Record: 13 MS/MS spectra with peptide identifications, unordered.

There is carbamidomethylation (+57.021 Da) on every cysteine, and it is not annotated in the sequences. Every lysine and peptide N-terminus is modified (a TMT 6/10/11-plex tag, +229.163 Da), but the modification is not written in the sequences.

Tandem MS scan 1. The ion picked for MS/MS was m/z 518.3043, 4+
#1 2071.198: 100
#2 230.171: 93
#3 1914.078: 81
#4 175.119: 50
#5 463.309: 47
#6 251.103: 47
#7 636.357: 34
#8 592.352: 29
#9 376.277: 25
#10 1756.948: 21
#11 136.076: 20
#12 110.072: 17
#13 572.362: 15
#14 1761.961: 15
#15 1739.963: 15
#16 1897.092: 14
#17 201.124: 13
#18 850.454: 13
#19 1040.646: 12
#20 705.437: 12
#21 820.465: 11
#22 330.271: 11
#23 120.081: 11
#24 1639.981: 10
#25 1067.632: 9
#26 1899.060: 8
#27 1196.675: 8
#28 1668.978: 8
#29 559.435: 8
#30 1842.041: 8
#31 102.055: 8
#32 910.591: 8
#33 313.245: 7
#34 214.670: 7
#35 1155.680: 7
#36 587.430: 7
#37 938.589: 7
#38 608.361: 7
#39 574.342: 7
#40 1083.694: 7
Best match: KFGFEENKIDR
How sure: 90%
Alternative assignments: nothing close
Marked peaks:
- 230.17: cleaved tag
- 175.12: y1
- 120.08: imm F
- 1067.63: b5
- 1196.68: b6
- 559.44: a1
- 102.06: imm E
- 910.59: a4
- 587.43: b1
- 938.59: b4

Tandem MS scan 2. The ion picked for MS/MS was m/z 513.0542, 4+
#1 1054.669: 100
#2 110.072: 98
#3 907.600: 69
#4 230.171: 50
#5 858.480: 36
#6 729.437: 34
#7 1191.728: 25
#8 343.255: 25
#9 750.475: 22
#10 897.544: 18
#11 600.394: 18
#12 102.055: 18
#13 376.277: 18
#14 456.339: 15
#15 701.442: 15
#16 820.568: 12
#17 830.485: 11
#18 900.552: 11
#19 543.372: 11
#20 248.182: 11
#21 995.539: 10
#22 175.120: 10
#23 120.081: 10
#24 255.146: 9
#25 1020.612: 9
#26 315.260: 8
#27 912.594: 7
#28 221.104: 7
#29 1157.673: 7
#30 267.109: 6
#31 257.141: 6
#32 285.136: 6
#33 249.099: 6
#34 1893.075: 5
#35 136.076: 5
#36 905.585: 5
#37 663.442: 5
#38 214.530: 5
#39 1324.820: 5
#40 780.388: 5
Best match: LISGEEHFSSKK
How sure: 99%
Alternative assignments: nothing close
Marked peaks:
- 1054.67: y5
- 110.07: imm H
- 907.60: y4
- 230.17: cleaved tag
- 858.48: b6
- 729.44: b5
- 1191.73: y6
- 343.26: b1
- 600.39: b4
- 102.06: imm E
- 376.28: y1
- 456.34: b2
- 701.44: a5
- 820.57: y3
- 830.49: a6
- 543.37: b3
- 995.54: b7
- 120.08: imm F
- 315.26: a1
- 267.11: internal EH
- 257.14: internal HF-CO
- 285.14: internal HF
- 249.10: internal EH-H2O

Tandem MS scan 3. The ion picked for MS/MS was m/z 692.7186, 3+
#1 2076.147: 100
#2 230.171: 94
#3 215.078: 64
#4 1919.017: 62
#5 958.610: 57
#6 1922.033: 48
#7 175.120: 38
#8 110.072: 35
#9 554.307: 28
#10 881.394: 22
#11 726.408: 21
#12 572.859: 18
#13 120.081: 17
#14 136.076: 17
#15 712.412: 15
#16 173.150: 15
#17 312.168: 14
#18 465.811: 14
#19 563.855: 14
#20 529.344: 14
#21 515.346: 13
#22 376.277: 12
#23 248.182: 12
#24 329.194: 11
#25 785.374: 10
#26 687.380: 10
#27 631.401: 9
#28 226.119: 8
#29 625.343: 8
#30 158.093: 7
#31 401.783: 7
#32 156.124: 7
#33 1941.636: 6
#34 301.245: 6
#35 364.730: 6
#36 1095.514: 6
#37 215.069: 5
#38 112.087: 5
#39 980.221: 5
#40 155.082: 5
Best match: GSKVQVSFCAPGAPGR
How sure: 99%
Alternative assignments: nothing close
Marked peaks:
- 2076.15: parent
- 230.17: cleaved tag
- 958.61: b5
- 175.12: y1
- 554.31: y6
- 726.41: b9++
- 572.86: b7++
- 120.08: imm F
- 312.17: y3-NH3
- 563.86: b7-H2O++
- 529.34: b6++
- 329.19: y3
- 785.37: y8
- 226.12: internal APG
- 625.34: y7
- 158.09: y1-NH3
- 112.09: imm R-NH3

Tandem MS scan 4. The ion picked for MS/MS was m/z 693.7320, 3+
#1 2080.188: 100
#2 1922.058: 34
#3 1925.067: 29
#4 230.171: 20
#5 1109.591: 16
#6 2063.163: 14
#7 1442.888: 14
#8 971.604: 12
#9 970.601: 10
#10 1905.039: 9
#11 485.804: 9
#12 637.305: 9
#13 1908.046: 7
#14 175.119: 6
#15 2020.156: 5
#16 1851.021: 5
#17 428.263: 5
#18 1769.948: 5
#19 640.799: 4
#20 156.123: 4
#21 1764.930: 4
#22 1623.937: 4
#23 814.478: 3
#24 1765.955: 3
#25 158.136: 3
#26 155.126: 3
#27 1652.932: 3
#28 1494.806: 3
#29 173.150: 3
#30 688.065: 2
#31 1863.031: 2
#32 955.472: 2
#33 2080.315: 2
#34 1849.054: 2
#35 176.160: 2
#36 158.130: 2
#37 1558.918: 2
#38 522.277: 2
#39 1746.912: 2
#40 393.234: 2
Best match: YEDKDGKQPVGR
How sure: 99%
Alternative assignments: nothing close
Marked peaks:
- 230.17: cleaved tag
- 1109.59: b5
- 1442.89: y9
- 971.60: y7 13C
- 970.60: y7
- 485.80: y7++
- 637.31: b3
- 175.12: y1
- 428.26: y4
- 688.07: parent-NH3+++
- 522.28: b2
- 393.23: b1

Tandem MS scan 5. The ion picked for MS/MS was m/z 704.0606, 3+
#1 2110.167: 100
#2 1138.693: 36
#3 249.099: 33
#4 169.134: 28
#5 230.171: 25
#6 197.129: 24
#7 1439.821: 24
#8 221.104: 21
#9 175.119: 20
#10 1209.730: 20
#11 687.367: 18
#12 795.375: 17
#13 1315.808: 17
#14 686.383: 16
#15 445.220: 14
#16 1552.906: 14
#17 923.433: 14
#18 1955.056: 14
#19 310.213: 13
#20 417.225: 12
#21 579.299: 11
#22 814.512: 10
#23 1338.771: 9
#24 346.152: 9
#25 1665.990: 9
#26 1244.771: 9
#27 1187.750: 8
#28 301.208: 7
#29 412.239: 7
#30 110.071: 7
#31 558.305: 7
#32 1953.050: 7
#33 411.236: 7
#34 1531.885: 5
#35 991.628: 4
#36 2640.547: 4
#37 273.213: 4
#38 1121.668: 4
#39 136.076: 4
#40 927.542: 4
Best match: AYDTDAGPVFVKVNR
How sure: 99%
Alternative assignments: nothing close
Marked peaks:
- 2110.17: parent
- 230.17: cleaved tag
- 175.12: y1
- 795.38: b5
- 1315.81: y10
- 923.43: b7
- 579.30: b3
- 1244.77: y9
- 1187.75: y8
- 301.21: b1
- 1531.89: y12
- 991.63: y6
- 273.21: a1
- 136.08: imm Y

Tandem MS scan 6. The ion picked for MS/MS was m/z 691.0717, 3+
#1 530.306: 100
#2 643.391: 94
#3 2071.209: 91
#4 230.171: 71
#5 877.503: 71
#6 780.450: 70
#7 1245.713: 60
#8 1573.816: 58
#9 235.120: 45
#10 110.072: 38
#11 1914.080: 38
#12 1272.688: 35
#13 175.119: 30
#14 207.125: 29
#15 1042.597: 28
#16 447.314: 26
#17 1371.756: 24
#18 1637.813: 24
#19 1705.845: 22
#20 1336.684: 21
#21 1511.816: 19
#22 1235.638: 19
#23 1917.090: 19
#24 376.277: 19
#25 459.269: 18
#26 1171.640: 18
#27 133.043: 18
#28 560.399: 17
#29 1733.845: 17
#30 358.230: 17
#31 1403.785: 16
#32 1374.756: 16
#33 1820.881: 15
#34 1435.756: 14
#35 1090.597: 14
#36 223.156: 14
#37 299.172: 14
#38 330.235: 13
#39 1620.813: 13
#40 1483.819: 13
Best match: DESLKVDEHLAK
How sure: 90%
Alternative assignments: nothing close
Marked peaks:
- 2071.21: parent
- 230.17: cleaved tag
- 1245.71: b7
- 110.07: imm H
- 447.31: y2
- 1511.82: b9
- 376.28: y1
- 560.40: y3
- 1374.76: b8
- 1483.82: a9

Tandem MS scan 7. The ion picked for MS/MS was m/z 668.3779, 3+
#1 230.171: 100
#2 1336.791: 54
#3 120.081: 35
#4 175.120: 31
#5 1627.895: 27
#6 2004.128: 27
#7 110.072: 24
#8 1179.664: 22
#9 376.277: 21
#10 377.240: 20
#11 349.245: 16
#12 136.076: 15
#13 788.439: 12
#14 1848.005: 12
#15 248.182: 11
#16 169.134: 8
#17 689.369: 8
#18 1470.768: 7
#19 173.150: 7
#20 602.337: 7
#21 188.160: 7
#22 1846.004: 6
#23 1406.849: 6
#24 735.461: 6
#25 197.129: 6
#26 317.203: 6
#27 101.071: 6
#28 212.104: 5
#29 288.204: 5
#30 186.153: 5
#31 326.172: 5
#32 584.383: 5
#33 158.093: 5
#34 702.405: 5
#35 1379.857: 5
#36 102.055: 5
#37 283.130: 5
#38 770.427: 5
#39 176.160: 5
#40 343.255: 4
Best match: FPVEIKSFYMQR
How sure: 90%
Alternative assignments: nothing close
Marked peaks:
- 230.17: cleaved tag
- 120.08: imm F
- 175.12: y1
- 377.24: b1
- 349.25: a1
- 136.08: imm Y
- 1406.85: b8
- 101.07: imm Q
- 326.17: internal PVE
- 158.09: y1-NH3
- 702.41: b4
- 102.06: imm E

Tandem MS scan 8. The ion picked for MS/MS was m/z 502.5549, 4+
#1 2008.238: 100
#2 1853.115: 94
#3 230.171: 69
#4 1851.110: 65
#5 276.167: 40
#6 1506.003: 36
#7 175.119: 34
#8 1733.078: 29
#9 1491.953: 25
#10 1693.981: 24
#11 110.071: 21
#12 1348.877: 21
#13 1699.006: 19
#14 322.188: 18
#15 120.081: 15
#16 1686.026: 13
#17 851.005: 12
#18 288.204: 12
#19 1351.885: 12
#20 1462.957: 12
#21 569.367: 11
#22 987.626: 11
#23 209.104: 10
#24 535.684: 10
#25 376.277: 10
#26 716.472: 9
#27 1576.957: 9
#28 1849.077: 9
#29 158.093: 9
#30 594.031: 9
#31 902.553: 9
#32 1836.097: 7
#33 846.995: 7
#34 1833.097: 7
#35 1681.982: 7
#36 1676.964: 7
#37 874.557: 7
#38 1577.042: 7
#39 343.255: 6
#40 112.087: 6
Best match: KEWVTPKEFR
How sure: 90%
Alternative assignments: nothing close
Marked peaks:
- 230.17: cleaved tag
- 175.12: y1
- 322.19: y2
- 120.08: imm F
- 1686.03: b8
- 716.47: b2
- 158.09: y1-NH3
- 902.55: b3
- 1833.10: b9
- 874.56: a3
- 112.09: imm R-NH3

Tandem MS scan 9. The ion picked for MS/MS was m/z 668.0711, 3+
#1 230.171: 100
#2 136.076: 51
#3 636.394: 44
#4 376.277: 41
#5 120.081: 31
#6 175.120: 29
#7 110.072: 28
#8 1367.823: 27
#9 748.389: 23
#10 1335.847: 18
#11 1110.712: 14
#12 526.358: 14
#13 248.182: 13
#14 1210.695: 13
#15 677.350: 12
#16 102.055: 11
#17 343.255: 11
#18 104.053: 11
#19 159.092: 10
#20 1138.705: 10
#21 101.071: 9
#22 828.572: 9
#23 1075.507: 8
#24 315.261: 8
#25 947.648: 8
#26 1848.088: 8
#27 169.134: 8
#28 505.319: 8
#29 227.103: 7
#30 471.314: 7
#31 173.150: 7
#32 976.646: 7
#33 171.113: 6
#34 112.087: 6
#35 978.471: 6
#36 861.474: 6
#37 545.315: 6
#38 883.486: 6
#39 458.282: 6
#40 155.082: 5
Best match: LQKFYIDPYK
How sure: 99%
Alternative assignments: nothing close
Marked peaks:
- 230.17: cleaved tag
- 136.08: imm Y
- 636.39: y3
- 376.28: y1
- 120.08: imm F
- 1110.71: a5
- 343.26: b1
- 1138.71: b5
- 101.07: imm Q
- 828.57: b3
- 315.26: a1
- 471.31: b2

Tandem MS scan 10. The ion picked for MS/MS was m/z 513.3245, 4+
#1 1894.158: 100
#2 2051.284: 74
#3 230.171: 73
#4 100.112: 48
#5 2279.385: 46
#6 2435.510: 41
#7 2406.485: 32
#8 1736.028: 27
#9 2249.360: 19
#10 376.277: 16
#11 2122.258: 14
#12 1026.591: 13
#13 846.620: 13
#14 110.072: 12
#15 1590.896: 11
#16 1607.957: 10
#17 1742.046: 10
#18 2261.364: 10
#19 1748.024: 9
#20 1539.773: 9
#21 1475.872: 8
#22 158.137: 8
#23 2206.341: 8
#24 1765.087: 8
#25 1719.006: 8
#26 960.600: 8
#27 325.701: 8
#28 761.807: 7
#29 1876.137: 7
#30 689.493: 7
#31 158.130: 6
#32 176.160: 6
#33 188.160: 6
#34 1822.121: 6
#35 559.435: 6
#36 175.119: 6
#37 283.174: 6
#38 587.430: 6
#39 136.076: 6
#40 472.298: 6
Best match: KLMEVEKEK
How sure: 90%
Alternative assignments: nothing close
Marked peaks:
- 230.17: cleaved tag
- 376.28: y1
- 960.60: b4
- 559.44: a1
- 587.43: b1

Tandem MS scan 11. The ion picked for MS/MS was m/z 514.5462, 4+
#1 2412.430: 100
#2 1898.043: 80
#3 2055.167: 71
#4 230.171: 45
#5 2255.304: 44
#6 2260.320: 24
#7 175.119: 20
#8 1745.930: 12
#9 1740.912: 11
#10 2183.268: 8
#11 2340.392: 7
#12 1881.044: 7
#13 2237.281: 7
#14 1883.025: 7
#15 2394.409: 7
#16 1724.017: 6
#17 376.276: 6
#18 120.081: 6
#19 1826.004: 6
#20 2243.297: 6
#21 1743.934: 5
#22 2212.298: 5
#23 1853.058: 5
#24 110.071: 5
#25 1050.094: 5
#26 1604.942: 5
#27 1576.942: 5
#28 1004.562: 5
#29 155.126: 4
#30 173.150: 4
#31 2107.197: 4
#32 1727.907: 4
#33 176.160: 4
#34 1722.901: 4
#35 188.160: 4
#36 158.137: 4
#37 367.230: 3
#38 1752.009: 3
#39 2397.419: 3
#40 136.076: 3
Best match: CQKEVGKSFER
How sure: 90%
Alternative assignments: nothing close
Marked peaks:
- 2055.17: parent
- 230.17: cleaved tag
- 175.12: y1
- 1881.04: b10
- 1724.02: a9
- 120.08: imm F
- 1853.06: a10
- 1604.94: b8
- 1576.94: a8
- 1004.56: b4
- 1752.01: b9

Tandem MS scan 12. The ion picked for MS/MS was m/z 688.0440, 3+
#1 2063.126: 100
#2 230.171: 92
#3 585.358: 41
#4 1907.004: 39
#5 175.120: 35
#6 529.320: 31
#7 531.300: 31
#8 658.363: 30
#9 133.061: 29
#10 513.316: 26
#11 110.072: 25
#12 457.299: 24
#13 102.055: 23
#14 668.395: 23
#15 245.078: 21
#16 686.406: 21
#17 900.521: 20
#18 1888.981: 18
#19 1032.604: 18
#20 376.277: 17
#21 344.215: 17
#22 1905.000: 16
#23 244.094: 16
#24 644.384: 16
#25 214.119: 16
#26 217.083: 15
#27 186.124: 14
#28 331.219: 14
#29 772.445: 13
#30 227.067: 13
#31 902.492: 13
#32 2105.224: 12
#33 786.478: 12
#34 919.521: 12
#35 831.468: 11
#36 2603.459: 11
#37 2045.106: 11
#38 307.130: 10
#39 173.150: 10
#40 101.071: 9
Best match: TAELQEELSGEKNR
How sure: 99%
Alternative assignments: nothing close
Marked peaks:
- 230.17: cleaved tag
- 175.12: y1
- 531.30: b3
- 102.06: imm E
- 1032.60: y7
- 644.38: b4
- 331.22: b1
- 772.45: b5
- 902.49: y6-NH3
- 919.52: y6
- 101.07: imm Q

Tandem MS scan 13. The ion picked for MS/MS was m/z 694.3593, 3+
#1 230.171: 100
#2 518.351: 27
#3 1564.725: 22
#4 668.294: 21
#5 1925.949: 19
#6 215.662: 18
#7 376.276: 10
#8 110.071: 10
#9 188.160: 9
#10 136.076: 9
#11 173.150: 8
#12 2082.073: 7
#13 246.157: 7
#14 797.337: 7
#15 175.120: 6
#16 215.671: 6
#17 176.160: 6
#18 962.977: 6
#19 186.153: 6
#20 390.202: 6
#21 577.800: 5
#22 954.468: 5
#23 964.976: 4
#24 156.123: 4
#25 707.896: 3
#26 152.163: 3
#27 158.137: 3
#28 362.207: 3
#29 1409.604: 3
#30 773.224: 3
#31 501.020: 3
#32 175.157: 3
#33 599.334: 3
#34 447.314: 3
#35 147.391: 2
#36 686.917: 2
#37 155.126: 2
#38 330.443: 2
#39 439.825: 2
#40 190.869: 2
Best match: CYDEKMYDAAK
How sure: 99%
Alternative assignments: nothing close
Marked peaks:
- 230.17: cleaved tag
- 518.35: y3
- 668.29: b3
- 376.28: y1
- 136.08: imm Y
- 797.34: b4
- 390.20: b1
- 577.80: b5++
- 362.21: a1
- 447.31: y2

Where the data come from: Source species: Homo sapiens. Proteolysis: trypsin. Source instrument: Q Exactive HF-X. Charge deconvolution was applied to those fragments whose charge was readable.